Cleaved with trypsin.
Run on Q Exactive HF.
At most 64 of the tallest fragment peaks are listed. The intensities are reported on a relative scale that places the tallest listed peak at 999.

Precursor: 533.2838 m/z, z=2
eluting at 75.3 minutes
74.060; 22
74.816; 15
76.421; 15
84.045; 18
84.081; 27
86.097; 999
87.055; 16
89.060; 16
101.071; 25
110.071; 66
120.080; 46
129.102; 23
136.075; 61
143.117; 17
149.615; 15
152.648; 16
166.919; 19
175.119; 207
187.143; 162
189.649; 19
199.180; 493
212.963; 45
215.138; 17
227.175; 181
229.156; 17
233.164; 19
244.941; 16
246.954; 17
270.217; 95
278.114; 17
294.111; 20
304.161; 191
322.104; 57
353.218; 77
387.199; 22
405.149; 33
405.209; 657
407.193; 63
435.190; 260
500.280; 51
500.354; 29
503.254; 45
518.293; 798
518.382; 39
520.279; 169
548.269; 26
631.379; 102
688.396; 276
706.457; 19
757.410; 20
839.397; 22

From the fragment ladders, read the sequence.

The neutral mass calculated from the precursor m/z 533.2838 and charge 2+ is 1064.553 Da.

y fragments, read from the C-terminus, starting with one water and one proton (19.018):
y1 175.119: +156.101 = R
y2 304.161: +129.042 = E
y3 405.209: +101.048 = T
y4 518.293: +113.084 = L/I
y5 631.379: +113.086 = L/I
y6 688.396: +57.017 = G
y7 839.397: +151.001 = C(+47.98)
How far from the last y ion to MH+? 226.16 = tentatively L/I + L/I

The b-ion series, read from the N-terminus, with a start of 1.007 (one proton):
b2 227.175: +226.168 = tentatively L/I + L/I
b 435.190: +208.015 = an unassigned stretch
b 548.269: +113.079 = L/I

Combined: {226.168}C[+47.9847]GLLTER. These steps give only the mass of each gap. L = Leu or Ile.

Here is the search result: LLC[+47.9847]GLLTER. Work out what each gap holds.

226.168: LL, 226.168 by calculation
The peptide's calculated mass is 1064.554 Da.

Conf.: probable, 90%
Ions assigned: [(175.119, "y1"), (304.161, "y2"), (405.209, "y3"), (518.293, "y4"), (631.379, "y5"), (688.396, "y6"), (839.397, "y7"), (227.175, "b2"), (435.190, "b4"), (548.269, "b5"), (387.199, "y3-H2O"), (500.280, "y4-H2O"), (199.180, "a2"), (407.193, "a4"), (520.279, "a5"), (187.143, "int(LT-CO)"), (215.138, "int(LT)"), (322.104, "int(LC[+47.9847]G)"), (74.060, "imm. T"), (84.045, "imm. E-H2O"), (86.097, "imm. L/I")]